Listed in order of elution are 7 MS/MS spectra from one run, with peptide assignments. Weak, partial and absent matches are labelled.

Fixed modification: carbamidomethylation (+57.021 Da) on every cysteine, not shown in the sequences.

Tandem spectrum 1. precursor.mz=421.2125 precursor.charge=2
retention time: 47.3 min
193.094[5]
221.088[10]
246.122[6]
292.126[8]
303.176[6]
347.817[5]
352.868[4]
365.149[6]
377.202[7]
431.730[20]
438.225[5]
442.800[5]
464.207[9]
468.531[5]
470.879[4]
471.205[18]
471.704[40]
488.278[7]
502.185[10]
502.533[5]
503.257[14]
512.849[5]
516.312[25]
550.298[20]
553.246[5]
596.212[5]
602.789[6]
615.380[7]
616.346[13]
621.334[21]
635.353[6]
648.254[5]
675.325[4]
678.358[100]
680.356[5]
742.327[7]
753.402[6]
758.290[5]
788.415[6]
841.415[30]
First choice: YGALFDR 0.95
Precursor error: -3.0 ppm | Intensity explained: 38% | Bonds covered: 3 of 6 | Order not fixed by the main ion series: L4-R7
Peak assignments: y4 550.298 | y5 621.334 | y6 678.358 | b3 292.126 | a2 193.094 | p 841.415

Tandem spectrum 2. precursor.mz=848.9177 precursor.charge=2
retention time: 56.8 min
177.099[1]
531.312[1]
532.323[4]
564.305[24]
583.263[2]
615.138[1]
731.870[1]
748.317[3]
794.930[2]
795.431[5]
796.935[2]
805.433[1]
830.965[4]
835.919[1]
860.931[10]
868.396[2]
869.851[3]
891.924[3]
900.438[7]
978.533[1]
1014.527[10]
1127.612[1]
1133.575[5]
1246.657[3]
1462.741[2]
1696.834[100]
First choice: YASELNDVDELSITK 0.90
Precursor error: +0.3 ppm | Intensity explained: 56% | Bonds covered: 4 of 14 | Order not fixed by the main ion series: Y1-A2, S3-E4, N6-V8, D9-K15
Peak assignments: y7 805.433 | y10 1133.575 | y11 1246.657 | y13 1462.741 | y13^2 731.870 | p 1696.834

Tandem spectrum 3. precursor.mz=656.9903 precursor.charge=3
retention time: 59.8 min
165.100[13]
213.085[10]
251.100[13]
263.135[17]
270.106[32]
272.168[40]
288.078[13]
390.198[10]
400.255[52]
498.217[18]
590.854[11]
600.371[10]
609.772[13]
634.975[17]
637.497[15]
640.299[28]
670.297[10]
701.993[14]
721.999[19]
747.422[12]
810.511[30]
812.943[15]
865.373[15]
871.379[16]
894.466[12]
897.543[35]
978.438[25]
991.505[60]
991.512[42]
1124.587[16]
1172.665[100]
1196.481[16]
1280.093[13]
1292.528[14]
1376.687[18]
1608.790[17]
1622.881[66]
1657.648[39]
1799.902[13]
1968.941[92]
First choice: FSKEDEELPYDLENLK 0.60
Peak assignments: y7 894.466 | y8 991.512 | b7 865.373 | b8 978.438 | p 1968.941

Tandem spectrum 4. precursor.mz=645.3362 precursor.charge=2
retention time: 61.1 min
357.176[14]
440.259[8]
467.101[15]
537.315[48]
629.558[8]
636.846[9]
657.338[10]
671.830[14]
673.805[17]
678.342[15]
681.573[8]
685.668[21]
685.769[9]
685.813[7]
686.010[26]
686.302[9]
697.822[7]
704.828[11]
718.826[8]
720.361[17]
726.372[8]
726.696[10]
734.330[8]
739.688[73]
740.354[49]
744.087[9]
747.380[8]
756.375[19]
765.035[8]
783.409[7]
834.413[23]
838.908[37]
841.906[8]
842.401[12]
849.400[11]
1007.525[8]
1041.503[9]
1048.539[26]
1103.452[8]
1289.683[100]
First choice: LQDIMDAVSGIK 0.60
Peak assignments: y10 1048.539 | b3 357.176 | p 1289.683

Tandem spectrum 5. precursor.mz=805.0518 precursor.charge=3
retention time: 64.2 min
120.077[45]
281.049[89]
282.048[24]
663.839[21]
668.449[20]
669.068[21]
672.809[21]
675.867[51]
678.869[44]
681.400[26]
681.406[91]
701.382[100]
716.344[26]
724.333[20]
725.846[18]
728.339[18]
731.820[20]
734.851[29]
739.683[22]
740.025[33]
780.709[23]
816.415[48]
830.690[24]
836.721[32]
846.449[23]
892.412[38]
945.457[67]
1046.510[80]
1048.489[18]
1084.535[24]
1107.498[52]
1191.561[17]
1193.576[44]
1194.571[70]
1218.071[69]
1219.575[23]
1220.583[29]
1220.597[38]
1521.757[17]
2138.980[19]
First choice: INESDYGLTGGIFTEDPSEIQK 0.90
Precursor error: +0.1 ppm | Intensity explained: 33% | Bonds covered: 8 of 21 | Order not fixed by the main ion series: I1-L8, T9-G11, P17-I20, Q21-K22
Peak assignments: y6 701.382 | y7 816.415 | y8 945.457 | y9 1046.510 | y10 1193.576 | y14 1521.757 | b8 892.412 | b11 1107.498 | b12 1220.583 | b20 2138.980

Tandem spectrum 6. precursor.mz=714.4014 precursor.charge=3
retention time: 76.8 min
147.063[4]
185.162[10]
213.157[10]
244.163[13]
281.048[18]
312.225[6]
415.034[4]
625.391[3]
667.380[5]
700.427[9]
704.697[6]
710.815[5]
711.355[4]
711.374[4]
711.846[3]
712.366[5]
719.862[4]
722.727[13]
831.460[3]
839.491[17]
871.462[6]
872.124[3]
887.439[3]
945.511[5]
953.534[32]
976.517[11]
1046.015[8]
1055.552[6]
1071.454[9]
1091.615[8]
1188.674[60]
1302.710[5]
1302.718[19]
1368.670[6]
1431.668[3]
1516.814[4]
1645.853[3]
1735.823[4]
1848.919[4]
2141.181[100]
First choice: LVVIAEDVNPPEVVYFIPK 0.99
Precursor error: +0.2 ppm | Intensity explained: 62% | Bonds covered: 9 of 18 | Order not fixed by the main ion series: L1-V2, I4-A5, D7-V8, P11-V14, Y15-I17, P18-K19
Peak assignments: y2 244.163 | y5 667.380 | y9 1091.615 | y10 1188.674 | y11 1302.710 | y13 1516.814 | y14 1645.853 | b2 213.157 | b3 312.225 | b6 625.391 | b8 839.491 | b9 953.534 | a2 185.162 | p 2141.181

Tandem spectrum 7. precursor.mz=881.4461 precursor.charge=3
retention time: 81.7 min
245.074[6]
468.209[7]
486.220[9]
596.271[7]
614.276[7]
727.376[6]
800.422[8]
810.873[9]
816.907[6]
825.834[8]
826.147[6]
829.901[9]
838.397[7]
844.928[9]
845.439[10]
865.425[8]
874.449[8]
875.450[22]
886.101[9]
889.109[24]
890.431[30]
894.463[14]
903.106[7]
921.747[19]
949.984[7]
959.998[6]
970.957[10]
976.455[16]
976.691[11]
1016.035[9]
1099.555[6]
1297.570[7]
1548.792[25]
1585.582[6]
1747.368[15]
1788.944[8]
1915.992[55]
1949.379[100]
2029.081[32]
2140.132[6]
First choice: EDLQQIQVDLFTLGEHITTQGTR 0.90
Precursor error: -6.9 ppm | Intensity explained: 35% | Bonds covered: 7 of 22 | Order not fixed by the main ion series: E1-D2, L3-Q4, D9-L13, G14-R23
Peak assignments: y10 1099.555 | y15^2 844.928 | y16^2 894.463 | y17 1915.992 | y18 2029.081 | b2 245.074 | b4 486.220 | b5 614.276 | b6 727.376 | y17-17^2 949.984 | y19-17 2140.132 | b4-18 468.209 | b5-18 596.271 | b7-17 838.397 | p-18^3 875.450

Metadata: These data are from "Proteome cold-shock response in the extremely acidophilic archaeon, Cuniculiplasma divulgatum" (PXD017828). Taxon: Cuniculiplasma divulgatum. Cells bead-beaten in ammonium bicarbonate with protease inhibitors; RapiGest denaturation, DTT/iodoacetamide, overnight trypsin digestion; glycophosphorylase B standard spiked; nanoACQUITY UPLC with SYNAPT G2-Si label-free quantification. The sample: strain: S5 (JCM 30642T); material: cells; medium: modified DSMZ medium 88. Enzyme used for proteolysis: trypsin.